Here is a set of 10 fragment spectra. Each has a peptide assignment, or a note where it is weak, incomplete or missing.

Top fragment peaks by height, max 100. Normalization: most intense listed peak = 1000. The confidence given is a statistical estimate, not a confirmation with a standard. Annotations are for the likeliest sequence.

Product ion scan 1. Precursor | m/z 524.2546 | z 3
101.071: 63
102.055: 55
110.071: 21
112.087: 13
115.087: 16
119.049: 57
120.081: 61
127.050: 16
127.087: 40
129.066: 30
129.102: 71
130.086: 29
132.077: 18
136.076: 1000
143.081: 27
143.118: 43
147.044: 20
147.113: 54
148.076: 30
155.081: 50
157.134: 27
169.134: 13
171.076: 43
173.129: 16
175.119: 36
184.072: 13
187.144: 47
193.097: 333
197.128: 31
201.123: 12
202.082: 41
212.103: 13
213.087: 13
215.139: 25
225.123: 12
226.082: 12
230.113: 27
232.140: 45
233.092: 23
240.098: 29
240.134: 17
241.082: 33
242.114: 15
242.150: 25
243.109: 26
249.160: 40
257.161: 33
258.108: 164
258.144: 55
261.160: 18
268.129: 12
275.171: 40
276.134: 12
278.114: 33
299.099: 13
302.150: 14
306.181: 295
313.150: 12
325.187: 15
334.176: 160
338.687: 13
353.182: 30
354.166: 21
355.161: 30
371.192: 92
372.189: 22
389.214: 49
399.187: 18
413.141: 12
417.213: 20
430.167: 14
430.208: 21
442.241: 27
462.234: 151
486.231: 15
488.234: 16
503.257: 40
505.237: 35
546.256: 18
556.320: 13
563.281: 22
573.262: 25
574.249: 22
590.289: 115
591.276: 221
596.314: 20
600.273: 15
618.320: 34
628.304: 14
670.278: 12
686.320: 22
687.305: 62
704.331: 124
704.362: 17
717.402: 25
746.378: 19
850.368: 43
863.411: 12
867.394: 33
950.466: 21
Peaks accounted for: 147.113 y1 | 275.171 y2 | 389.214 y3 | 503.257 y4 | 590.289 y5 | 704.331 y6 | 867.394 y7 | 334.176 b2 | 462.234 b3 | 591.276 b4 | 704.362 b5 | 129.102 y1-H2O | 130.086 y1-NH3 | 257.161 y2-H2O | 258.144 y2-NH3 | 372.189 y3-NH3 | 486.231 y4-NH3 | 686.320 y6-H2O | 687.305 y6-NH3 | 850.368 y7-NH3 | 546.256 y9-H2O++ | 573.262 b4-H2O | 574.249 b4-NH3 | 193.097 a1 | 306.181 a2 | 563.281 a4 | 184.072 int(NS-H2O) | 202.082 int(NS) | 230.113 int(QE-CO) | 240.098 int(QE-H2O) | 242.150 int(LQ) | 243.109 int(NQ) | 258.108 int(QE) | 278.114 int(YN) | 353.182 int(LQE-H2O) | 371.192 int(LQE) | 430.167 int(NSNN) | 101.071 imm Q | 102.055 imm E | 136.076 imm Y
Peptide call: [+57.0215]-YLQEIYNSNNQK, probability 70%

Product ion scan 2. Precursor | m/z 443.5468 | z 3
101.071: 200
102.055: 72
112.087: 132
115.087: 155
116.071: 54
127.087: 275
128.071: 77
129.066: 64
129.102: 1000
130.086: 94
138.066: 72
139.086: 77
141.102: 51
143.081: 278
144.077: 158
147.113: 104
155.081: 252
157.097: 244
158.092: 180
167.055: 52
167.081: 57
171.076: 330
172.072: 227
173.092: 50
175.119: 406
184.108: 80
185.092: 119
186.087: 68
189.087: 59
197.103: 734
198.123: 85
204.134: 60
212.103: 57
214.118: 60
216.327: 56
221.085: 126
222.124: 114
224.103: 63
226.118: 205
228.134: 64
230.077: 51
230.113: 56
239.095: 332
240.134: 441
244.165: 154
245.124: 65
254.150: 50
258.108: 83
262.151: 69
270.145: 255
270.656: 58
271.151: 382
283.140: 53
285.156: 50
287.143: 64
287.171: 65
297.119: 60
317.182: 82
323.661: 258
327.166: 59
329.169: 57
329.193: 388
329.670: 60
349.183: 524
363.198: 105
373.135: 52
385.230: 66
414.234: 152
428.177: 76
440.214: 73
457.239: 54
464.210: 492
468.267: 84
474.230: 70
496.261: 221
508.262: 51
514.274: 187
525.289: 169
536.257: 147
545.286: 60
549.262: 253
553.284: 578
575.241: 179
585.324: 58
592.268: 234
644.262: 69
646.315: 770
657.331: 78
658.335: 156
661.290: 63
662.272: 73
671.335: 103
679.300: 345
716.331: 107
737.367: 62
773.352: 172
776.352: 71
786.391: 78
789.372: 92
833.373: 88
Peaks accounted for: 175.119 y1 | 262.151 y2 | 349.183 y3 | 464.210 y4 | 592.268 y5 | 679.300 y6 | 776.352 y7 | 833.373 y8 | 271.151 b2 | 496.261 b4 | 553.284 b5 | 737.367 b7 | 158.092 y1-NH3 | 245.124 y2-NH3 | 575.241 y5-NH3 | 661.290 y6-H2O | 662.272 y6-NH3 | 536.257 b5-NH3 | 468.267 a4 | 525.289 a5 | 283.140 int(PQG) | 428.177 int(PSQD) | 101.071 imm Q | 112.087 imm R-NH3
Peptide call: [+57.0215]-GRPQGPSQDSSR, probability 70%

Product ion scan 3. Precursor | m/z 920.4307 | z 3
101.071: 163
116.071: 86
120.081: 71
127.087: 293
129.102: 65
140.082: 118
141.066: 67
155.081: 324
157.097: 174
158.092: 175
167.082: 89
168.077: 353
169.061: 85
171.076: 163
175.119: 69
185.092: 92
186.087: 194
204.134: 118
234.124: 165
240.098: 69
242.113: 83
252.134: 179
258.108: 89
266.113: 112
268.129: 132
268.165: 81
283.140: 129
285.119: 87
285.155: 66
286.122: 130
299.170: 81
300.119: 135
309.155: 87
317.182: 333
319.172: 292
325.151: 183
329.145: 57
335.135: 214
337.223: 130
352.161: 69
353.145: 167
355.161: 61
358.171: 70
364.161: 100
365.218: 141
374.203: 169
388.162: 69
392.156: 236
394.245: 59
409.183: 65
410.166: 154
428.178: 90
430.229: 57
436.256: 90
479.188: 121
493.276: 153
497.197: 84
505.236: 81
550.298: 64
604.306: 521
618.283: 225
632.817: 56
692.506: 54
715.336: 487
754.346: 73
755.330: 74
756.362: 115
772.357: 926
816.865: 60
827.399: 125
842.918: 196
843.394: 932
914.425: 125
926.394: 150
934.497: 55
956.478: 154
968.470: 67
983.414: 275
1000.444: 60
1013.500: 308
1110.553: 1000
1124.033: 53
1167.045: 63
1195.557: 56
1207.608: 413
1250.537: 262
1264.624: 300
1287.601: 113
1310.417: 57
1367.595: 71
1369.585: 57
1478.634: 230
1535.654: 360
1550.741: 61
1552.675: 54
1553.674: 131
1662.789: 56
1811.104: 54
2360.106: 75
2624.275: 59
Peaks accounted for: 175.119 y1 | 319.172 y3 | 505.236 y5 | 618.283 y6 | 715.336 y7 | 358.171 y7++ | 772.357 y8 | 843.394 y9 | 956.478 y10 | 1013.500 y11 | 1110.553 y12 | 1207.608 y13 | 604.306 y13++ | 1264.624 y14 | 632.817 y14++ | 1662.789 y18 | 1167.045 y25++ | 1195.557 y26++ | 1287.601 y28++ | 186.087 b2 | 283.140 b3 | 1000.444 b11 | 1552.675 b17 | 754.346 y8-H2O | 755.330 y8-NH3 | 168.077 b2-H2O | 169.061 b2-NH3 | 266.113 b3-NH3 | 352.161 b4-H2O | 353.145 b4-NH3 | 409.183 b5-H2O | 410.166 b5-NH3 | 497.197 b6-NH3 | 926.394 b10-NH3 | 983.414 b11-NH3 | 1250.537 b14-NH3 | 1478.634 b16-NH3 | 1535.654 b17-NH3 | 101.071 a1 | 158.092 a2 | 914.425 precursor-H2O+++ | 127.087 int(GP-CO) | 155.081 int(GP) | 157.097 int(PS-CO) | 167.082 int(PS-H2O) | 171.076 int(P[+15.9949]G) | 185.092 int(PS) | 242.113 int(GPS) | 252.134 int(GPP) | 268.129 int(GPP[+15.9949]) | 268.165 int(PGL) | 286.122 int(GPM) | 299.170 int(GLAG) | 300.119 int(P[+15.9949]GE) | 309.155 int(GPPG) | 325.151 int(GPP[+15.9949]G) | 329.145 int(PSGS) | 365.218 int(PPGL) | 436.256 int(PPGLA) | 493.276 int(PPGLAG)
Peptide call: QGPSGSSGERGPP[+15.9949]GPMGPPGLAGPP[+15.9949]GESGR, probability 75%

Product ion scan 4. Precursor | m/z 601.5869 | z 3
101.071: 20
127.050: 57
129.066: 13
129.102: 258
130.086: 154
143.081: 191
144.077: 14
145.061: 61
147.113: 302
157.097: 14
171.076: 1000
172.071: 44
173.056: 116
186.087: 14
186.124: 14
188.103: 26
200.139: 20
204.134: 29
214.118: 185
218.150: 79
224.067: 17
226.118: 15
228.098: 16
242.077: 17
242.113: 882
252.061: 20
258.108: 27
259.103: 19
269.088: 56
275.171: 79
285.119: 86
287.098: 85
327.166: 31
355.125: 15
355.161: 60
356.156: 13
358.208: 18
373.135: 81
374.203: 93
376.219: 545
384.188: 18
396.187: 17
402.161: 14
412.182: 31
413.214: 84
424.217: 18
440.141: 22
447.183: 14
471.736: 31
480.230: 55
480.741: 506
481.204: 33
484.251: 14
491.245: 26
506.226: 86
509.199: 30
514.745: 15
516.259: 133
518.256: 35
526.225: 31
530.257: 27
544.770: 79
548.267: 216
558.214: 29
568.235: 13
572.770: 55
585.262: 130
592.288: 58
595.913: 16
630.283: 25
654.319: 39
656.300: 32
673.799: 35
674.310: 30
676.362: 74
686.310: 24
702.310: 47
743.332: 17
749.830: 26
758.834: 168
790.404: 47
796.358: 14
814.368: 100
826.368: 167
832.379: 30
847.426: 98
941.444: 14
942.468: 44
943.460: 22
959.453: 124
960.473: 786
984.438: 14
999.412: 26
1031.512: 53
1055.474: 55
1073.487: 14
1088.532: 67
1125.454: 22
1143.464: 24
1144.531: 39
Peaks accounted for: 147.113 y1 | 204.134 y2 | 374.203 y4 | 518.256 y6 | 959.453 y10 | 480.230 y10++ | 1144.531 y12 | 572.770 y12++ | 630.283 y13++ | 673.799 y14++ | 702.310 y15++ | 758.834 y16++ | 506.226 y16+++ | 173.056 b2 | 287.098 b3 | 129.102 y1-H2O | 130.086 y1-NH3 | 186.124 y2-H2O | 941.444 y10-H2O | 749.830 y16-H2O++ | 269.088 b3-H2O | 440.141 b5-NH3 | 145.061 a2 | 259.103 a3 | 595.913 precursor-NH3+++ | 101.071 imm Q
Peptide call: DGNP[+15.9949]GSDGQP[+15.9949]GRDGSP[+15.9949]GGK, probability 75%

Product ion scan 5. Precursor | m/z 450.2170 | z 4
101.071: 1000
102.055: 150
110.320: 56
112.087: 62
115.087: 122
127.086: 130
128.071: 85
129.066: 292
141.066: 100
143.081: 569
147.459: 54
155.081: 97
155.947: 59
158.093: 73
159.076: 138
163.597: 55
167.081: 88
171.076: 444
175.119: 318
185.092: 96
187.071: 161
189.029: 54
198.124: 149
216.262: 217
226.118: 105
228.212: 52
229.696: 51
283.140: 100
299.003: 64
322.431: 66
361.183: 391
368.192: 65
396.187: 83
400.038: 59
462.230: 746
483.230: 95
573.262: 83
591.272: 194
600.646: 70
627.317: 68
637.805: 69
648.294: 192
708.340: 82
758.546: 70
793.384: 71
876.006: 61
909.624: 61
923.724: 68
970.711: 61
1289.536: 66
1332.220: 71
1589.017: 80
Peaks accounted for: 175.119 y1 | 361.183 y3 | 462.230 y4 | 591.272 y5 | 648.294 y6 | 637.805 y12++ | 129.066 b2 | 396.187 b5 | 158.093 y1-NH3 | 573.262 y5-H2O | 101.071 a2 | 368.192 a5 | 127.086 int(GP-CO) | 141.066 int(TG-H2O) | 143.081 int(P[+15.9949]G-CO) | 155.081 int(GP) | 159.076 int(TG) | 171.076 int(P[+15.9949]G) | 185.092 int(AP[+15.9949]) | 187.071 int(GE) | 198.124 int(PQ-CO) | 226.118 int(PQ) | 283.140 int(GPQ) | 627.317 int(P[+15.9949]RGDKG) | 102.055 imm E | 112.087 imm R-NH3
Peptide call: GAP[+15.9949]GPQGP[+15.9949]RGDKGETGER, probability 40%; or GAPGP[+15.9949]QGP[+15.9949]RGDKGETGER, probability 30%

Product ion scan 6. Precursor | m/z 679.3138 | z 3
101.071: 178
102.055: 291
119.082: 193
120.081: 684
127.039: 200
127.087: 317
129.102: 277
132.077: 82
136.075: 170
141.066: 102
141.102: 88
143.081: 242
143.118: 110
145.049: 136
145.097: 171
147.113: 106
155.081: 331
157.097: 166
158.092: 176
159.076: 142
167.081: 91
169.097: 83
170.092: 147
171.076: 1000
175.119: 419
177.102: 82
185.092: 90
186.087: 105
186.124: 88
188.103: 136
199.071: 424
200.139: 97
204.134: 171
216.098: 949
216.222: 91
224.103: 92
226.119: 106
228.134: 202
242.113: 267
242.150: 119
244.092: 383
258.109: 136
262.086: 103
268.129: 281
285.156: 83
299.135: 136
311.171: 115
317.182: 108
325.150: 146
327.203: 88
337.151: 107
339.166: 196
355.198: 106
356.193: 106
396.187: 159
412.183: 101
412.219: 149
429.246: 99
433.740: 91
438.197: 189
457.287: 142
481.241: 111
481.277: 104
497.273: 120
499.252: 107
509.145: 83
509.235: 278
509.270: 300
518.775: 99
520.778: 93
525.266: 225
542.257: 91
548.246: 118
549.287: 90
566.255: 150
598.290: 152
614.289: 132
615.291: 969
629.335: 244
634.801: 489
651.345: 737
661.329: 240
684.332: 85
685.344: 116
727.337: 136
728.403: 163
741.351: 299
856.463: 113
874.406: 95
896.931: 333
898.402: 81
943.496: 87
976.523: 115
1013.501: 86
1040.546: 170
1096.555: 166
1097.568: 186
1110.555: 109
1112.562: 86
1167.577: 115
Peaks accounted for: 147.113 y1 | 457.287 y4 | 629.335 y6 | 728.403 y7 | 856.463 y9 | 943.496 y10 | 1040.546 y11 | 520.778 y11++ | 1097.568 y12 | 549.287 y12++ | 685.344 y15++ | 129.102 y1-H2O | 356.193 y7-NH3++ | 159.076 a2 | 101.071 imm Q | 102.055 imm E | 120.081 imm F
Peptide call: GEQGFM[+15.9949]GNTGPSGAVGDRGPK as its M+1 isotope, probability 90%

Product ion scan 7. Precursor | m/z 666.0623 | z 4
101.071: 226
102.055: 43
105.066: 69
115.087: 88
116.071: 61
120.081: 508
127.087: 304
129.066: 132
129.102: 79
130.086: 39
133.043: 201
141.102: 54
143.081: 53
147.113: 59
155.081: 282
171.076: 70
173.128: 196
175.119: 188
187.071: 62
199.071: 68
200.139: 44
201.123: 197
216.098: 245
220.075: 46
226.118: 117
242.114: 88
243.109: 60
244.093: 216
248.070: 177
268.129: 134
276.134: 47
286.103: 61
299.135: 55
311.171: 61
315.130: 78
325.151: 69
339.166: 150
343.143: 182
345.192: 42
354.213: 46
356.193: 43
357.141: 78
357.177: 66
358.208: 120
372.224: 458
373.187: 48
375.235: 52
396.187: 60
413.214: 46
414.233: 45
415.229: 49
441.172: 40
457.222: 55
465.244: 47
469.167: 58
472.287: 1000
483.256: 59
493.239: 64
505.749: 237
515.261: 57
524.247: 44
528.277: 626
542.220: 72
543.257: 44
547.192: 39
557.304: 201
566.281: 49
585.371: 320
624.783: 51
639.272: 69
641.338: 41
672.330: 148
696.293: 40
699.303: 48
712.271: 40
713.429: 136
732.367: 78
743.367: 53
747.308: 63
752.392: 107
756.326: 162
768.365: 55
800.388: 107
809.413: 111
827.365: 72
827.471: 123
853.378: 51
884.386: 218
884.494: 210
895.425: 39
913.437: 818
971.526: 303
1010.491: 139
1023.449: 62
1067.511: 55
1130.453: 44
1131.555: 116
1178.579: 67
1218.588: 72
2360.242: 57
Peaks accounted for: 147.113 y1 | 372.224 y4 | 557.304 y6 | 672.330 y7 | 743.367 y8 | 800.388 y9 | 913.437 y10 | 457.222 y10++ | 1010.491 y11 | 505.749 y11++ | 1067.511 y12 | 129.066 b2 | 242.114 b3 | 299.135 b4 | 756.326 b8 | 827.365 b9 | 884.386 b10 | 624.783 b14++ | 129.102 y1-H2O | 130.086 y1-NH3 | 200.139 y2-H2O | 201.123 y2-NH3 | 354.213 y4-H2O | 483.256 y5-NH3 | 895.425 y10-H2O | 101.071 a2 | 226.118 int(AGP) | 244.093 int(GAD) | 268.129 int(GPP[+15.9949]) | 276.134 int(AGF) | 286.103 int(P[+15.9949]GD) | 315.130 int(GEAG) | 325.151 int(GPP[+15.9949]G) | 339.166 int(AGPP[+15.9949]) | 357.141 int(AP[+15.9949]GD) | 373.187 int(PAGF) | 396.187 int(P[+15.9949]GPAG) | 493.239 int(PP[+15.9949]GPAG) | 542.220 int(P[+15.9949]GADGQ) | 543.257 int(P[+15.9949]GPAGF) | 102.055 imm E | 120.081 imm F
Peptide call: GAP[+15.9949]GDRGEAGPP[+15.9949]GPAGFAGPP[+15.9949]GADGQPGAK, probability 65%

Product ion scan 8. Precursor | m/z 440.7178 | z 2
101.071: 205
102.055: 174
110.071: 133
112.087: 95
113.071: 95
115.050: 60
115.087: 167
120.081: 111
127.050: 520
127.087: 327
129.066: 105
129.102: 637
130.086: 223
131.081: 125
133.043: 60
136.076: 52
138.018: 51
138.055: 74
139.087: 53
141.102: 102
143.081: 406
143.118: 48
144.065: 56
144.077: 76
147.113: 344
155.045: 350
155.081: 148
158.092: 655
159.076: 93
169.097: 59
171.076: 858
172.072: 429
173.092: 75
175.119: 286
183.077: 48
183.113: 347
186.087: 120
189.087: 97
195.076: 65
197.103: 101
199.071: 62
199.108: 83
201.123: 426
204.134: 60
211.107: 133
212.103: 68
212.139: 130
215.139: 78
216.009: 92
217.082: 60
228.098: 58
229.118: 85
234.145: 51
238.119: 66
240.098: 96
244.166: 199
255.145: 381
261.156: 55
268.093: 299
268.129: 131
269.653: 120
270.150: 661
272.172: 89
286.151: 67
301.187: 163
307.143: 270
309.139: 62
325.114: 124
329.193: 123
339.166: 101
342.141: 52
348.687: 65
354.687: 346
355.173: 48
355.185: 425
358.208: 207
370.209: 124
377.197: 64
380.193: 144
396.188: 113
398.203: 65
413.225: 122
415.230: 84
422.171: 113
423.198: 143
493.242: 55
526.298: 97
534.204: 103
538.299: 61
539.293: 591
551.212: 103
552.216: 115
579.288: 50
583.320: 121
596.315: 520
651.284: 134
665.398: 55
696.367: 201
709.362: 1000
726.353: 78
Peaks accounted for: 175.119 y1 | 272.172 y2 | 329.193 y3 | 539.293 y5 | 270.150 y5++ | 596.315 y6 | 709.362 y7 | 355.185 y7++ | 172.072 b2 | 342.141 b4 | 158.092 y1-NH3 | 255.145 y2-NH3 | 579.288 y6-NH3 | 155.045 b2-NH3 | 268.093 b3-NH3 | 325.114 b4-NH3 | 422.171 b5-NH3 | 144.077 a2 | 268.129 int(P[+15.9949]GP) | 112.087 imm R-NH3
Peptide call: GNP[+15.9949]GPP[+15.9949]GPR, probability 60%; or GNP[+15.9949]GP[+15.9949]PGPR, probability 5%

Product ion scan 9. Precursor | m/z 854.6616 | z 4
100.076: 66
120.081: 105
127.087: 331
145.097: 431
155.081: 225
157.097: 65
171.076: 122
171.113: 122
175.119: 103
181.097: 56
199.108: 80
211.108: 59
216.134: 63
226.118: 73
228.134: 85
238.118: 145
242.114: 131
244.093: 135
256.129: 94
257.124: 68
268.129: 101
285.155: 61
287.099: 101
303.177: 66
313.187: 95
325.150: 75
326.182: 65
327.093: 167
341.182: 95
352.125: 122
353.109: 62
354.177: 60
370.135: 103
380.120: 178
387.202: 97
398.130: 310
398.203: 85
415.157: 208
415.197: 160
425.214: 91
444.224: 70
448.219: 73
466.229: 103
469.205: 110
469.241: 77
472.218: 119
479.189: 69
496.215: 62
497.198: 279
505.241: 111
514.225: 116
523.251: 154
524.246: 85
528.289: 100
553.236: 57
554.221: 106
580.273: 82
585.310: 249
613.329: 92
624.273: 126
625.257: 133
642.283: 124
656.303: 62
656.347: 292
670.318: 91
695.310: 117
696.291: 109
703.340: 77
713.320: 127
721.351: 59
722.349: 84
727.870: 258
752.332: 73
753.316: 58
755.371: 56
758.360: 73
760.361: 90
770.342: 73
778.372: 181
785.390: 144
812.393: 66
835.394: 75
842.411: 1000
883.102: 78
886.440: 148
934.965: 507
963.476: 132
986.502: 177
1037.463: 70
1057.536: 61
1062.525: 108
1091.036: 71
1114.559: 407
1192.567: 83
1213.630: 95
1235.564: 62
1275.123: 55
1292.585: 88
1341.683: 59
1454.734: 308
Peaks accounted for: no assignments
Peptide call: no peptide assigned

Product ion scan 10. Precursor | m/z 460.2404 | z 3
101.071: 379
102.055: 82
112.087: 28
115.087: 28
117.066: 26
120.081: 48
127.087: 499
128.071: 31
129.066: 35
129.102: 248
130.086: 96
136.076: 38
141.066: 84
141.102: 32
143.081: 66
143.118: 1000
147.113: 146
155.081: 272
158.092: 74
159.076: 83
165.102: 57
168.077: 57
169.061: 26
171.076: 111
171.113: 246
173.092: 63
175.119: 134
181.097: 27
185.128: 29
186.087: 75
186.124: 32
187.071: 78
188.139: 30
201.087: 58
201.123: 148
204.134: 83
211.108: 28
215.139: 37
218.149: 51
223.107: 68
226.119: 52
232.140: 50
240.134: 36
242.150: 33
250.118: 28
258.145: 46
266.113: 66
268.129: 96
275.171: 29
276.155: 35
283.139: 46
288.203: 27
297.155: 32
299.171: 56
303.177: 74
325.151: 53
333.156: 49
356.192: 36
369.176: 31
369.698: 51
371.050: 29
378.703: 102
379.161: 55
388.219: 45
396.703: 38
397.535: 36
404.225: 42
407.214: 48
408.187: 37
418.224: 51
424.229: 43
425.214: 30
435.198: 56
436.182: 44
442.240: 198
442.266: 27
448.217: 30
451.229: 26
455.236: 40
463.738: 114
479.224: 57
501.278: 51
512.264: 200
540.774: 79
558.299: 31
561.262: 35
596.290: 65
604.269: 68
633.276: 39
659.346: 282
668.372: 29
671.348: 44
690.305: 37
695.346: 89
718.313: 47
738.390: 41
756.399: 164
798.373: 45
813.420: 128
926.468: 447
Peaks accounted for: 147.113 y1 | 204.134 y2 | 659.346 y6 | 756.399 y7 | 378.703 y7++ | 813.420 y8 | 407.214 y8++ | 926.468 y9 | 463.738 y9++ | 512.264 y10++ | 540.774 y11++ | 171.113 b2 | 299.171 b3 | 356.192 b4 | 129.102 y1-H2O | 130.086 y1-NH3 | 186.124 y2-H2O | 738.390 y7-H2O | 369.698 y7-H2O++ | 596.290 y12-NH3++ | 143.118 a2 | 268.129 int(GPP[+15.9949]) | 283.139 int(QGP) | 325.151 int(GPP[+15.9949]G) | 424.229 int(PP[+15.9949]GR) | 101.071 imm Q | 102.055 imm E | 112.087 imm R-NH3
Peptide call: GLQGPP[+15.9949]GPP[+15.9949]GREGK, probability 75%

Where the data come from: The study's record names Homo sapiens and Mus musculus. The proteins underwent trypsin digestion. Tandem mass spectra were obtained on LTQ Orbitrap Velos.